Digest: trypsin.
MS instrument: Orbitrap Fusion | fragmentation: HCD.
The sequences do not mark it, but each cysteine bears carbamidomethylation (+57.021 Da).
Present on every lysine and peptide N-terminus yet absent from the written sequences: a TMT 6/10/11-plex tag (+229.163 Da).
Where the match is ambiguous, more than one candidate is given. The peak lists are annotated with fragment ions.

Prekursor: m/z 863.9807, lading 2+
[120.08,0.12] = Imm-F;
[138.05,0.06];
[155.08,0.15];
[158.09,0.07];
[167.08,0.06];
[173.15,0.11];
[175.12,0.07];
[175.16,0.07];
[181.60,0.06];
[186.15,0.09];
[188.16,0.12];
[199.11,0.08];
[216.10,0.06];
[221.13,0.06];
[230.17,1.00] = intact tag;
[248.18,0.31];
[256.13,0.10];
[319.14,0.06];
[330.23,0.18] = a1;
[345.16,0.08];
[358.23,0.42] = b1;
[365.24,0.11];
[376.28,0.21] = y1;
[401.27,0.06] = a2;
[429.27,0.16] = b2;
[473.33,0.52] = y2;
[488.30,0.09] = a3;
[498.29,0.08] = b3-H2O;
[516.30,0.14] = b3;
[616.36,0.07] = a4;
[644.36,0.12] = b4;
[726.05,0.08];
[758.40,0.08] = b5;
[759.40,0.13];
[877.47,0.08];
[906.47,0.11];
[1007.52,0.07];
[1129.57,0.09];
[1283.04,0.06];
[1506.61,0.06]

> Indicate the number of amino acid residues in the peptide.
Residue count: 11.

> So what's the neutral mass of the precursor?
A neutral mass of 1725.947 Da follows from (m/z − 1.00728) × 2.

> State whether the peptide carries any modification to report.
No, none.

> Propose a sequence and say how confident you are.
QASQNFTFTPK
Estimated confidence: secure
Runners-up: none found

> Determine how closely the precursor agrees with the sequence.
Calculated m/z: 863.9801; error: +0.7 ppm.

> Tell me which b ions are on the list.
b1, b2, b3, b4 and b5.

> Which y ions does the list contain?
y1 and y2.

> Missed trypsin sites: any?
Zero missed sites.